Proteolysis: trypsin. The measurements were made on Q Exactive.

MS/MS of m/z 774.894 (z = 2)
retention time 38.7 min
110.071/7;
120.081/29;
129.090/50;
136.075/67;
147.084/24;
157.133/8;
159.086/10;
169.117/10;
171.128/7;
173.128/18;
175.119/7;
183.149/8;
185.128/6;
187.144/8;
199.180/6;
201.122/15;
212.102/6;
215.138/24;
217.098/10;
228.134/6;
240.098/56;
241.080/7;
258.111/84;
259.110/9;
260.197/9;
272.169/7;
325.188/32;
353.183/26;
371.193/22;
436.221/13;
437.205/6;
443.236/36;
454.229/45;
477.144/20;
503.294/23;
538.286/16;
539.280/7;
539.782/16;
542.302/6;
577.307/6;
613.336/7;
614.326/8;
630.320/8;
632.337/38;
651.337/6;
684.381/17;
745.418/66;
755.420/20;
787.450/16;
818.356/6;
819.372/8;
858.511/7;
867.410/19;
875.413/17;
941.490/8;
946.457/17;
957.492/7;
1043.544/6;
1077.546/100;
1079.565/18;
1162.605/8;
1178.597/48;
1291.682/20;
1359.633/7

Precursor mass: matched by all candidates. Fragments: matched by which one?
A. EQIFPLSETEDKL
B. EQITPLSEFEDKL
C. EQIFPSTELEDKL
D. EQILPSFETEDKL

EQITPLSEFEDKL (B).

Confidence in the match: very high
Fragment assignments:
  120.081 imm F
  240.098 b2-H2O
  241.080 b2-NH3
  258.111 b2
  260.197 y2
  353.183 b3-H2O
  371.193 b3
  454.229 b4-H2O
  539.280 y9++
  651.337 y5
  867.410 y7
  1077.546 y9
  1178.597 y10
  1291.682 y11